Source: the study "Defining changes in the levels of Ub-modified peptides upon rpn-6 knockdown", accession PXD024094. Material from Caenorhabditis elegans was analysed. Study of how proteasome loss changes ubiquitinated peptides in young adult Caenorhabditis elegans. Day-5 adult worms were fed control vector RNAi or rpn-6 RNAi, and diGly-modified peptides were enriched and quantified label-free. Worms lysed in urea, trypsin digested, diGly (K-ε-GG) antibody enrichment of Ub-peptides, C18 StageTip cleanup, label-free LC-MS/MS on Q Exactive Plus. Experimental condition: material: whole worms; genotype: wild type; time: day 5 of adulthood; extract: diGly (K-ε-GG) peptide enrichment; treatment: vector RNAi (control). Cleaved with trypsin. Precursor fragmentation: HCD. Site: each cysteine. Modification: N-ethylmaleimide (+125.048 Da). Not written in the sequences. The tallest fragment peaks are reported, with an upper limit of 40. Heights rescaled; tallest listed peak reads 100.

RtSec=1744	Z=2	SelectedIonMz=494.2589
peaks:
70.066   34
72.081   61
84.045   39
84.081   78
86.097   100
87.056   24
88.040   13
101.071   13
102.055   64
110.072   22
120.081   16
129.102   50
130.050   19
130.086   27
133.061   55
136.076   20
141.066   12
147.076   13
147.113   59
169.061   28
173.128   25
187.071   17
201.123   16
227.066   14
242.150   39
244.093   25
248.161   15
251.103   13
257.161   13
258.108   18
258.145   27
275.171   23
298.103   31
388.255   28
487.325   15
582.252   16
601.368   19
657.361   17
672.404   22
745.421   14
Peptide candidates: {"EGEANVLQK": "99%"}
Mods: none; Calculated monoisotopic mass: 986.5033 Da; Matched intensity: 70%; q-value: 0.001; Specificity: one end was not made by the enzyme; Order not shown by the fragments: E1-G2
Matched peaks: imm. V at 72.081, imm. E-H2O at 84.045, imm. K-NH3 at 84.081, imm. L/I at 86.097, imm. N at 87.056, imm. Q at 101.071, a1 at 102.055, y1-H2O at 129.102, y1-NH3 at 130.086, y1 at 147.113, b2-H2O at 169.061, b2 at 187.071, internal-LQ at 242.150, y2-H2O at 257.161, internal-GEA at 258.108, y2-NH3 at 258.145, y2 at 275.171, b3-H2O at 298.103, y3 at 388.255, y4 at 487.325, b6-H2O at 582.252, y5 at 601.368, y6 at 672.404